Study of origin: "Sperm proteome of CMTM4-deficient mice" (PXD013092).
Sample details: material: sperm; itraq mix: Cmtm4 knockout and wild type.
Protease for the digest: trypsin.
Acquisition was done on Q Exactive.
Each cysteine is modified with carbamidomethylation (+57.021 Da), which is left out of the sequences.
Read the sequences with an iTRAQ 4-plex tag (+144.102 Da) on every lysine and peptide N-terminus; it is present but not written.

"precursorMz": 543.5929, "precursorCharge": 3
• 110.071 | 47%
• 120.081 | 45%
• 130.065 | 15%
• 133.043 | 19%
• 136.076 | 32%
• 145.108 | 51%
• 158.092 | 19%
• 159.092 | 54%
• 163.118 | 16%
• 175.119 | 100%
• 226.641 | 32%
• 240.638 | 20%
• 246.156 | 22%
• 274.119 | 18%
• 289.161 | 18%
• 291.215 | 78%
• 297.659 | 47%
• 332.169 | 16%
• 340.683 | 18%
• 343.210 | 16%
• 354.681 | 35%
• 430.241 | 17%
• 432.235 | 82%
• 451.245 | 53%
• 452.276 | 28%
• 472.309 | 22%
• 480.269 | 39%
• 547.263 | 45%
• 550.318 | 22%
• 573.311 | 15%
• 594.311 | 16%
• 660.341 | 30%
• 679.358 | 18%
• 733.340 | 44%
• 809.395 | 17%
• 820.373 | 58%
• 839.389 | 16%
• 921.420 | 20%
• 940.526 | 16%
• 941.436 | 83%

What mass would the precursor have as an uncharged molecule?
1627.757 Da, from (m/z − 1.00728) × 3.

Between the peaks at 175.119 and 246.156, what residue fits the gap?
The peaks are 71.037 apart, matching alanine (A) with residue mass 71.037.

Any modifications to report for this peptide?
None.

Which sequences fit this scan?
* PTHNNTSWDWAR 99%

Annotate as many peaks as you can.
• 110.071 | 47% immonium H
• 120.081 | 45% n/a
• 130.065 | 15% n/a
• 133.043 | 19% n/a
• 136.076 | 32% n/a
• 145.108 | 51% cleaved tag
• 158.092 | 19% y1-NH3
• 159.092 | 54% immonium W
• 163.118 | 16% n/a
• 175.119 | 100% y1
• 226.641 | 32% n/a
• 240.638 | 20% b3++
• 246.156 | 22% y2
• 274.119 | 18% int(SW)
• 289.161 | 18% n/a
• 291.215 | 78% n/a
• 297.659 | 47% b4++
• 332.169 | 16% n/a
• 340.683 | 18% n/a
• 343.210 | 16% b2
• 354.681 | 35% b5++
• 430.241 | 17% n/a
• 432.235 | 82% y3
• 451.245 | 53% n/a
• 452.276 | 28% a3
• 472.309 | 22% n/a
• 480.269 | 39% b3
• 547.263 | 45% y4
• 550.318 | 22% n/a
• 573.311 | 15% n/a
• 594.311 | 16% b4
• 660.341 | 30% n/a
• 679.358 | 18% n/a
• 733.340 | 44% y5
• 809.395 | 17% b6
• 820.373 | 58% y6
• 839.389 | 16% n/a
• 921.420 | 20% y7
• 940.526 | 16% n/a
• 941.436 | 83% n/a

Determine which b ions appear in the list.
b2, b3, b4, b5 and b6.